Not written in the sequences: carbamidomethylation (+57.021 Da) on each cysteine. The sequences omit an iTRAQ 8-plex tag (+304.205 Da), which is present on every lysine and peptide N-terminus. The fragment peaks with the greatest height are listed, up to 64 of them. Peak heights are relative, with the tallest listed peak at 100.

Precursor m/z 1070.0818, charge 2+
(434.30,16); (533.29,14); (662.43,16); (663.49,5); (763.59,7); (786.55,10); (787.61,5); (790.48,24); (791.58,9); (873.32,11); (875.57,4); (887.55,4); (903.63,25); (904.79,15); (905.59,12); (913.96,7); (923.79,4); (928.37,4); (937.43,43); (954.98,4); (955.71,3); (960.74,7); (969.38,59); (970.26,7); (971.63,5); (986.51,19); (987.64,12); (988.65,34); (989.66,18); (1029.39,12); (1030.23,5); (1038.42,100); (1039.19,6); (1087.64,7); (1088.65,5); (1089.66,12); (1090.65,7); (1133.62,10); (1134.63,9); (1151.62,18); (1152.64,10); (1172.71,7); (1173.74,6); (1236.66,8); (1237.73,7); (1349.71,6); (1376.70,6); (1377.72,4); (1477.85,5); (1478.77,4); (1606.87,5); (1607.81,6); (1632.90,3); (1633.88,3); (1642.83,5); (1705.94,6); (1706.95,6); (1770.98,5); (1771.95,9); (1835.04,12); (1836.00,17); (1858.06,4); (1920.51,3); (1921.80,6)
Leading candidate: EVEQLM[+15.9949]TPQKQPS
Confidence in the match: 99%
Elemental formula: C78[13C]14H155N23[15N]2O30S; Monoisotopic mass: 2138.1503 Da; Error: -0.6 ppm; Bond coverage: 9 of 12; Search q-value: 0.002; Measured neutral mass: 2138.149 Da
Peaks accounted for:
* 969.38 = b11^2
* 988.65 = y6
* 903.63 = b5
* 790.48 = b4
* 1151.62 = b7
* 989.66 = y6 iso1
* 434.30 = b1
* 662.43 = b3
* 904.79 = b5 iso1
* 533.29 = b2
* 1089.66 = y7
* 1133.62 = b7-18
* 1152.64 = b7 iso1
* 791.58 = b4 iso1
* 1236.66 = y8
* 1090.65 = y7 iso1
* 1237.73 = y8 iso1
* 763.59 = y4
* 1706.95 = y12 iso1
* 1705.94 = y12
* 1349.71 = y9
* 1607.81 = y11 iso1
* 1376.70 = b9
* 1606.87 = y11
* 1477.85 = y10
* 663.49 = b3 iso1
* 971.63 = y6-17
* 1478.77 = y10 iso1
* 1377.72 = b9 iso1
* 875.57 = a5

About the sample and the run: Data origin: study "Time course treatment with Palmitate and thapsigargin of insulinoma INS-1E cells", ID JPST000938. Organism: Rattus rattus. The sample: material: INS-1E insulinoma cells; strain: INS-1E. The digesting enzyme was trypsin. Instrument and fragmentation method: LTQ Orbitrap Velos, CID. Fragment m/z values are accurate only to about 0.5.